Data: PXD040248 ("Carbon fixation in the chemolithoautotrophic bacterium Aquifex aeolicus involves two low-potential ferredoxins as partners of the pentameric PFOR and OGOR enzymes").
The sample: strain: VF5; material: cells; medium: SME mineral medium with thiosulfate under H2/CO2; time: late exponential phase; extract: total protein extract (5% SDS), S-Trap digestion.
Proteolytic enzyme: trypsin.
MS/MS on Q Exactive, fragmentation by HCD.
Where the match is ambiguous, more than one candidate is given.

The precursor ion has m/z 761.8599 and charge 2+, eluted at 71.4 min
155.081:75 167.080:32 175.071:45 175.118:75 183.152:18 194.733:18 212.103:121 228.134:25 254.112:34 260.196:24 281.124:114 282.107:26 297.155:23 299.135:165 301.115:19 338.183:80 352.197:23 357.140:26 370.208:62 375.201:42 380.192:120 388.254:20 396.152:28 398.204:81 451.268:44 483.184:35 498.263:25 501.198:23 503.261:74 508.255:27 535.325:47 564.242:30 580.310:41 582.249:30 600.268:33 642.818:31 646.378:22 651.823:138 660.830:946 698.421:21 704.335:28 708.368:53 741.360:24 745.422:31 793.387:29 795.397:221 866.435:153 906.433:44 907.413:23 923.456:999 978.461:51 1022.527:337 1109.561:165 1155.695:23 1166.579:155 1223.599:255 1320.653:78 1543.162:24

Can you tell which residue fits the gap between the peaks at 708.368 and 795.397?
The gap is 87.029, which matches serine (S), residue mass 87.032.

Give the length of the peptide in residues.
A total of 15 residues.

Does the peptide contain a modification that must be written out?
Modifications to report: none.

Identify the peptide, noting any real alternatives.
DSPGGSVGASQEIYR
Assignment confidence: 0.99

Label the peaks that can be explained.
923.456	y8
660.830	y13²⁺
1022.527	y9
1223.599	y12
795.397	y6
1109.561	y10
299.135	internal-SPGG
1166.579	y11
866.435	y7
651.823	y13-H2O²⁺
212.103	internal-PGG
398.204	internal-PGGSV
338.183	y2
1320.653	y13
175.118	y1
155.081	internal-PG
708.368	y5
175.071	a2
451.268	y3
906.433	y8-NH3
580.310	y4
483.184	b6-H2O
600.268	b7
582.249	b7-H2O
396.152	b5-H2O
282.107	b3-H2O
357.140	b4
228.134	internal-VGA
501.198	b6

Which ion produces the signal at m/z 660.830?
The peak at m/z 660.830 is the ion y13²⁺, which here means the last 13 residues (PGGSVGASQEIYR), charge 2+.

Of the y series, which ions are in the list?
y1, y2, y3, y4, y5, y6, y7, y8, y9, y10, y11, y12 and y13.